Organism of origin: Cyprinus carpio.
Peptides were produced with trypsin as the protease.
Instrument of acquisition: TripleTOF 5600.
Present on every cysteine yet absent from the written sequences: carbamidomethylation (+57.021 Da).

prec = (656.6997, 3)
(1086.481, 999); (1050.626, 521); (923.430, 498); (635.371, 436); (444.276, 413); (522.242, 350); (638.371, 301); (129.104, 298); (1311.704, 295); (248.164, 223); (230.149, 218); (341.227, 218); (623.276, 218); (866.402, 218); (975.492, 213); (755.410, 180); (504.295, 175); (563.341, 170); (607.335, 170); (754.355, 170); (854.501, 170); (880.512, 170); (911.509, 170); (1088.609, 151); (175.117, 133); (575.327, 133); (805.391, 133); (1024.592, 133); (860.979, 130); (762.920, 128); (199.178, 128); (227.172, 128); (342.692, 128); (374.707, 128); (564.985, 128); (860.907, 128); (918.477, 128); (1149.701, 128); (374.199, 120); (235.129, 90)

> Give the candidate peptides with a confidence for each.
AIRYPM[+15.9949]AVGLNKGHPVTK - firm

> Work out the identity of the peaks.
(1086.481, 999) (unassigned); (1050.626, 521) (y10); (923.430, 498) (unassigned); (635.371, 436) (prec-CH4SO+++); (444.276, 413) (y4); (522.242, 350) (unassigned); (638.371, 301) (y6); (129.104, 298) (y1-H2O); (1311.704, 295) (unassigned); (248.164, 223) (y2); (230.149, 218) (y2-H2O); (341.227, 218) (b3); (623.276, 218) (unassigned); (866.402, 218) (unassigned); (975.492, 213) (unassigned); (755.410, 180) (unassigned); (504.295, 175) (b4); (563.341, 170) (y5-H2O); (607.335, 170) (unassigned); (754.355, 170) (unassigned); (854.501, 170) (b8-CH4SO); (880.512, 170) (y8); (911.509, 170) (b17++); (1088.609, 151) (b10); (175.117, 133) (unassigned); (575.327, 133) (unassigned); (805.391, 133) (unassigned); (1024.592, 133) (unassigned); (860.979, 130) (b16++); (762.920, 128) (b14++); (199.178, 128) (unassigned); (227.172, 128) (unassigned); (342.692, 128) (unassigned); (374.707, 128) (unassigned); (564.985, 128) (unassigned); (860.907, 128) (unassigned); (918.477, 128) (b8); (1149.701, 128) (y11); (374.199, 120) (unassigned); (235.129, 90) (unassigned)

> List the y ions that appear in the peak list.
y2, y4, y6, y8, y10 and y11.